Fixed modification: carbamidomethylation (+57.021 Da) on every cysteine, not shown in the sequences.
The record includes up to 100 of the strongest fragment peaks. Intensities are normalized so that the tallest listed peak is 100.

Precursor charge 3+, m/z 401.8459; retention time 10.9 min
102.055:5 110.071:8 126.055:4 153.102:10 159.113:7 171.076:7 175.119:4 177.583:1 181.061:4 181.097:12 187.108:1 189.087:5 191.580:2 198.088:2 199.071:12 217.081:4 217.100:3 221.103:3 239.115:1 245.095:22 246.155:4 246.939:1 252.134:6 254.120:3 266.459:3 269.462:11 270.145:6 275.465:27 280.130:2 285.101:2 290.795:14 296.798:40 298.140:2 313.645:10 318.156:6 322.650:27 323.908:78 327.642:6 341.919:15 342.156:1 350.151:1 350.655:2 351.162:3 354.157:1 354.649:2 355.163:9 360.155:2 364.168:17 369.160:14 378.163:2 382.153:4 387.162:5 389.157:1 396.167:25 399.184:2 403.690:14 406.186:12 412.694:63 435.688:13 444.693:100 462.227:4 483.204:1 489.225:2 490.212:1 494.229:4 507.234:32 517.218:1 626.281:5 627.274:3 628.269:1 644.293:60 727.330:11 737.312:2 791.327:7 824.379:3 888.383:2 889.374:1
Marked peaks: 102.06 -> a1; 110.07 -> H immonium; 159.11 -> internal SV-CO; 175.12 -> y1; 187.11 -> internal SV; 189.09 -> a2; 199.07 -> b2-H2O; 217.08 -> b2; 217.10 -> internal PM[+15.9949]-CO; 221.10 -> internal HT-H2O; 239.12 -> internal HT; 245.10 -> internal PM[+15.9949]; 246.16 -> y2; 254.12 -> y4^2; 285.10 -> internal M[+15.9949]H; 296.80 -> y7^3; 298.14 -> b3-H2O; 313.65 -> y5-H2O^2; 322.65 -> y5^2; 364.17 -> y6-CH4SO^2; 382.15 -> internal PM[+15.9949]H; 387.16 -> y6-H2O^2; 389.16 -> y3-NH3; 396.17 -> y6^2; 406.19 -> y3; 412.69 -> y7-CH4SO^2; 435.69 -> y7-H2O^2; 444.69 -> y7^2; 462.23 -> y8-CH4SO^2; 483.20 -> internal PM[+15.9949]HT; 489.23 -> y4-H2O; 490.21 -> y4-NH3; 494.23 -> y8^2; 507.23 -> y4; 626.28 -> y5-H2O; 627.27 -> y5-H2O M+1; 628.27 -> y5-H2O M+2; 644.29 -> y5; 727.33 -> y6-CH4SO; 791.33 -> y6; 824.38 -> y7-CH4SO; 888.38 -> y7; 889.37 -> y7 M+1
Call: ESVPM[+15.9949]HTCAR [99%]
Modified residues: oxidation on M5 | Chemical formula: C47H78N16O17S2 | Precursor mass error: -1.1 ppm | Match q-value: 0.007 | Measured neutral mass: 1202.516 Da

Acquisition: Recorded for this sample: run type: standard; material: synthetic tryptic peptide pool. The measurements used Orbitrap Fusion ETD as the mass spectrometer and HCD for fragmentation. Source: synthetic peptides.